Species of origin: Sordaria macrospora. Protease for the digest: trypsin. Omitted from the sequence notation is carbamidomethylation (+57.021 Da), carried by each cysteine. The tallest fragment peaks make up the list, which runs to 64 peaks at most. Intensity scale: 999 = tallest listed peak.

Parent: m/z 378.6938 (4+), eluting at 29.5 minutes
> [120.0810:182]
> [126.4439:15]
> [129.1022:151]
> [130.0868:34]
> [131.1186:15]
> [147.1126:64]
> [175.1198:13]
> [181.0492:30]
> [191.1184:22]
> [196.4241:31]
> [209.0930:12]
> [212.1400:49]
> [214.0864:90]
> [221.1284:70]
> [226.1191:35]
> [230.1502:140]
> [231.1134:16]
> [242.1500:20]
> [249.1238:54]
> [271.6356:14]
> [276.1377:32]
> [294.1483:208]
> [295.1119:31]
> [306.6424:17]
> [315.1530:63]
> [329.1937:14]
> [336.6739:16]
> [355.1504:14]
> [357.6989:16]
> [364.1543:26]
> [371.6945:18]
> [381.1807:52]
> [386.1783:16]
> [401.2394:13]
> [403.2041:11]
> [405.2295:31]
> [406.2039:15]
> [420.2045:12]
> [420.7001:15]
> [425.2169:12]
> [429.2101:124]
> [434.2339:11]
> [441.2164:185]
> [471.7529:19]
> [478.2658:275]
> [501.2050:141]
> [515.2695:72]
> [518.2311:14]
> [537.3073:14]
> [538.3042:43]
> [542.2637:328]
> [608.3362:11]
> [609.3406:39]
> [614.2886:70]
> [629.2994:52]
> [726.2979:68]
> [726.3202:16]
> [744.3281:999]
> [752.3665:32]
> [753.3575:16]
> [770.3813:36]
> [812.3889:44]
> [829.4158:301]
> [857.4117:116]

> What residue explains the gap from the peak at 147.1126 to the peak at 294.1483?
Here the gap is 147.0357, a match for methionine (M) with oxidation with its residue mass of 147.0354.

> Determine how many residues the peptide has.
12 residues.

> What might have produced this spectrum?
DKDRNDIITFM(ox)K (very high)

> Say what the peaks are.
{"147.1126": "y1", "294.1483": "y2", "441.2164": "y3", "542.2637": "y4", "271.6356": "y4++", "629.2994": "b5", "315.1530": "b5++", "744.3281": "b6", "857.4117": "b7", "429.2101": "b7++", "129.1022": "y1-H2O", "130.0868": "y1-NH3", "230.1502": "y2-CH4SO", "276.1377": "y2-H2O", "478.2658": "y4-CH4SO", "226.1191": "b2-H2O", "249.1238": "b4-H2O++", "306.6424": "b5-NH3++", "726.3202": "b6-H2O", "364.1543": "b6-NH3++", "420.2045": "b7-H2O++", "420.7001": "b7-NH3++", "829.4158": "a7", "295.1119": "int FM(ox)", "386.1783": "int DRN", "501.2050": "int DRND", "120.0810": "F immonium"}

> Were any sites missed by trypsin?
No cut occurred after K2 and R4, so the count is 2.

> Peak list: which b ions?
b5, b6 and b7.

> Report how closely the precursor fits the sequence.
Compared with the calculated m/z (378.6935), the error amounts to +0.7 ppm.